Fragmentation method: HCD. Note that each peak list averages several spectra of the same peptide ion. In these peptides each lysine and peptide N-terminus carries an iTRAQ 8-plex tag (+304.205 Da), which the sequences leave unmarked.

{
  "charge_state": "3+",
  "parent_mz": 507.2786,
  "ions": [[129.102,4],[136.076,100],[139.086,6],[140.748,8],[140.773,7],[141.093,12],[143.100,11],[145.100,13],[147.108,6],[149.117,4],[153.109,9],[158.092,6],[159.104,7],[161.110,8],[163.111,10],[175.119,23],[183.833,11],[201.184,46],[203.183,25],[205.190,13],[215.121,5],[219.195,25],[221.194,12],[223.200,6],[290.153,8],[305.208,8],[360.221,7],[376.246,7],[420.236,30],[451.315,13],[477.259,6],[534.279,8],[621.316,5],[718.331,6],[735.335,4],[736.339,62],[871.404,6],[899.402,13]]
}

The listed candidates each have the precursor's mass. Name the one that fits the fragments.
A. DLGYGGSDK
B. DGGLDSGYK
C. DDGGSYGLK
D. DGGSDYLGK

Candidate D. Matched fragment ions of the b and y series: 2 for A, 4 for B, 4 for C and 7 for D.

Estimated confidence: firm
Annotated peaks:
mz,ion
136.076,Y immonium
305.208,whole tag
420.236,b1
451.315,y1
477.259,b2
534.279,b3
621.316,b4
718.331,b5-H2O
736.339,b5
871.404,a6
899.402,b6